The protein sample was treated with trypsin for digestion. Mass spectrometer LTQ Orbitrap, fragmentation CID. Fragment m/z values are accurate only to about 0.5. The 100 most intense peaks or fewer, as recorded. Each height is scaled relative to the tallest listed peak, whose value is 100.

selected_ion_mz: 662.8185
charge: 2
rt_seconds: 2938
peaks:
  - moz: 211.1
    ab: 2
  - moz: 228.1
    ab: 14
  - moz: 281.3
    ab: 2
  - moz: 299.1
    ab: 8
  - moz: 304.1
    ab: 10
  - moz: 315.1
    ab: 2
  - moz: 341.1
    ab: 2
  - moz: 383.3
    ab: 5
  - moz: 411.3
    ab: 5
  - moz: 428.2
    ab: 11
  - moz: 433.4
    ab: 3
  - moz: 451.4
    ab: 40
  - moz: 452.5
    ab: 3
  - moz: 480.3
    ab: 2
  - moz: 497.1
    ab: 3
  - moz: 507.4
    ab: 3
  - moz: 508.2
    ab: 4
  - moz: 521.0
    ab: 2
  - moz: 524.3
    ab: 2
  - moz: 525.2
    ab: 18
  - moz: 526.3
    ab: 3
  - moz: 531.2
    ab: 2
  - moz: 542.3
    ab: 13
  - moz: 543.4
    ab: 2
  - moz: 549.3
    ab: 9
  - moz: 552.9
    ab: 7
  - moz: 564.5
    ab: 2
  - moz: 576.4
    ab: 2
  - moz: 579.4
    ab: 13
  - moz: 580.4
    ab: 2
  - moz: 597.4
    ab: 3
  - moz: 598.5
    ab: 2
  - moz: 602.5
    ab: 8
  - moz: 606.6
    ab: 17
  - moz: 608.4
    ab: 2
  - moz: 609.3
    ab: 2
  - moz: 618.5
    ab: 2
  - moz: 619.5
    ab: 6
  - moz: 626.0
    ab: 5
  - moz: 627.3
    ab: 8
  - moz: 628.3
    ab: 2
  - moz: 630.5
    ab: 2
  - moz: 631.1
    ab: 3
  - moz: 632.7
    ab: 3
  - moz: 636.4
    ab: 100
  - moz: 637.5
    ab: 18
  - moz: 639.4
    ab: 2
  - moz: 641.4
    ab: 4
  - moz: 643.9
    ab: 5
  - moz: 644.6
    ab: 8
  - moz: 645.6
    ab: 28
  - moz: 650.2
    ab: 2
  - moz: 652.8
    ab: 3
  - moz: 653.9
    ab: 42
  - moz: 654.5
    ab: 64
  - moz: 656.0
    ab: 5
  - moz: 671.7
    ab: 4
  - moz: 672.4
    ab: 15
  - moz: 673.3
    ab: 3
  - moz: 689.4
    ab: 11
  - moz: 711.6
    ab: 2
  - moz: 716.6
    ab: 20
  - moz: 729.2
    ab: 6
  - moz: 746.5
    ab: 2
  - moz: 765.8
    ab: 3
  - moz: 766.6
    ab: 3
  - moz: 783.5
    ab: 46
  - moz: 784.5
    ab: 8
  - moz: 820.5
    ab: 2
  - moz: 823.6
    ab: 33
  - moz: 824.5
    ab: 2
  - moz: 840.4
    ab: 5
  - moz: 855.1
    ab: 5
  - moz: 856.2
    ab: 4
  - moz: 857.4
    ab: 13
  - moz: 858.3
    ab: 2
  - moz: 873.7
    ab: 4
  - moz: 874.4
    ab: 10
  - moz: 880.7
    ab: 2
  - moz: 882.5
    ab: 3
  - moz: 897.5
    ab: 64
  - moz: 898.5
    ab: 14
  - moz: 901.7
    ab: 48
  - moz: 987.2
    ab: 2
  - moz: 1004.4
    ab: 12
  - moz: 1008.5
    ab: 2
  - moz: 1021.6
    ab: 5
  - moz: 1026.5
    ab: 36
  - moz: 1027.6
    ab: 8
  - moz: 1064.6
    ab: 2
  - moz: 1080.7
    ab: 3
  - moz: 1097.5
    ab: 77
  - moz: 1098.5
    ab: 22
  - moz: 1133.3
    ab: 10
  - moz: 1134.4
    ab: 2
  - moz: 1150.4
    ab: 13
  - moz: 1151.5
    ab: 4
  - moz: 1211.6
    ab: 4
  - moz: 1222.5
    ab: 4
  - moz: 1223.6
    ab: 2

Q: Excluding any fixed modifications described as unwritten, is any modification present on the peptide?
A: No, none to report.

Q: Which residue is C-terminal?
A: R, that is, arginine.

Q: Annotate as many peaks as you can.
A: 304.1 -> y2 +ER; 451.4 -> y3 +F; 579.4 -> y4 +Q; 636.4 -> y5 +G; 783.5 -> y6 +F; 897.5 -> y7 +N; 1026.5 -> y8 +E; 1097.5 -> y9 +A; 549.3 -> y9++; 1211.6 -> y10 +N; 606.6 -> y10++; 228.1 -> b2 +IN; 299.1 -> b3 +A; 428.2 -> b4 +E; 542.3 -> b5 +N; 689.4 -> b6 +F; 746.5 -> b7 +G; 874.4 -> b8 +Q; 1021.6 -> b9 +F; 1150.4 -> b10 +E; 1008.5 -> y8-H2O; 411.3 -> b4-NH3; 524.3 -> b5-H2O; 525.2 -> b5-NH3; 672.4 -> b6-NH3; 857.4 -> b8-NH3; 1004.4 -> b9-NH3; 653.9 -> p-H2O++; 452.5 -> y3 iso1; 526.3 -> b5-NH3 iso1; 543.4 -> b5 iso1; 580.4 -> y4 iso1; 637.5 -> y5 iso1; 673.3 -> b6-NH3 iso1; 784.5 -> y6 iso1; 858.3 -> b8-NH3 iso1; 898.5 -> y7 iso1; 1027.6 -> y8 iso1; 1098.5 -> y9 iso1; 1151.5 -> b10 iso1

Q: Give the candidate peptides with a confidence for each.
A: INAENFGQFER - 99%

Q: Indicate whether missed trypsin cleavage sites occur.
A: No missed cleavages.